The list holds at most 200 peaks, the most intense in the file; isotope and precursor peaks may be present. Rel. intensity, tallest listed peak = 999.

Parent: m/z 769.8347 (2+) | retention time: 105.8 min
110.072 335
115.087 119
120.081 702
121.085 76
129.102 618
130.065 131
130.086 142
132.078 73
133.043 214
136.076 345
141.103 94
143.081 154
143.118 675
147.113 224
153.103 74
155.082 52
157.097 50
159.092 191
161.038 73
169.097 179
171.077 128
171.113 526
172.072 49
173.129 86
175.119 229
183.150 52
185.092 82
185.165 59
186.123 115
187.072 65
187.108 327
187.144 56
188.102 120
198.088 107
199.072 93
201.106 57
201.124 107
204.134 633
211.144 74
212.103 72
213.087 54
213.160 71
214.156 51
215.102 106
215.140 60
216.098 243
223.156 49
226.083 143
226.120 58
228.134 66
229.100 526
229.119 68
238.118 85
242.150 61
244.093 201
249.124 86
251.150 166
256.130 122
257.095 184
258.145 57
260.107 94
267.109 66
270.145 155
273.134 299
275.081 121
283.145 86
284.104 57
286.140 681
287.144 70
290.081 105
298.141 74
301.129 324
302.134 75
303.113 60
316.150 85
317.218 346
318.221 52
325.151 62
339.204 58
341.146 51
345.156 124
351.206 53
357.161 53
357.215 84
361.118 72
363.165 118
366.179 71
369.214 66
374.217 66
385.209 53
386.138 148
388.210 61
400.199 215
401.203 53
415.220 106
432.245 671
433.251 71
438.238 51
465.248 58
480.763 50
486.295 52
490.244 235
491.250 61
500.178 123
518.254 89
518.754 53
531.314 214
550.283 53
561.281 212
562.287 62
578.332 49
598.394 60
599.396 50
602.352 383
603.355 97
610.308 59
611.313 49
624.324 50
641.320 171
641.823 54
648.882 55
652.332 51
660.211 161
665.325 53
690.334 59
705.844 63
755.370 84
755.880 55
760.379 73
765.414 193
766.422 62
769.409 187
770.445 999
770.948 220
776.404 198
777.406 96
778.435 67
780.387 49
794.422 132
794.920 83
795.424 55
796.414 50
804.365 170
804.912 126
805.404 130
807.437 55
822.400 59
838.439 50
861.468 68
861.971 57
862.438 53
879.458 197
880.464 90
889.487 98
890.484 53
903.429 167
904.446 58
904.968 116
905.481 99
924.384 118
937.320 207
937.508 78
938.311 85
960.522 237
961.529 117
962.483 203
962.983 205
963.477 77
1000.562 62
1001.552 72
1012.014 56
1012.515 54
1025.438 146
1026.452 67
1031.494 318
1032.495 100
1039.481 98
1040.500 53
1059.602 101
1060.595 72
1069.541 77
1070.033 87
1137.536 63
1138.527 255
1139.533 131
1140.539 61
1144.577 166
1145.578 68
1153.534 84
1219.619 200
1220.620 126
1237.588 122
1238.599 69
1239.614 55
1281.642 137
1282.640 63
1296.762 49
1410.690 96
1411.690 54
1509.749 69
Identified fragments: 147.113 = y1 +K, 204.134 = y2 +G, 317.218 = y3 +L, 432.245 = y4 +D, 531.314 = y5 +V, 602.352 = y6 +A, 765.414 = y7 +Y, 879.458 = y8 +N, 1039.481 = y9 +C(+57.02), 1153.534 = y10 +N, 257.095 = b2 +C(+39.99)I, 386.138 = b3 +E, 500.178 = b4 +N, 660.211 = b5 +C(+57.02), 937.320 = b7 +NY, 129.102 = y1-H2O, 130.086 = y1-NH3, 186.123 = y2-H2O, 187.108 = y2-NH3, 415.220 = y4-NH3, 862.438 = y8-NH3, 229.100 = a2, 286.140 = int(AVD), 385.209 = int(VDLG), 133.043 = imm C(cam), 136.076 = imm Y, 287.144 = int(AVD) M+1, 318.221 = y3 M+1, 433.251 = y4 M+1, 603.355 = y6 M+1, 766.422 = y7 M+1, 880.464 = y8 M+1
Top candidate: C(+39.99)IENC(+57.02)NYAVDLGK (prob. 75%)
Observed mass: 1537.655 Da

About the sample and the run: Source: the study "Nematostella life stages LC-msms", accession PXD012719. Source species: Nematostella vectensis. Digest: trypsin. Acquisition: HCD on Q Exactive.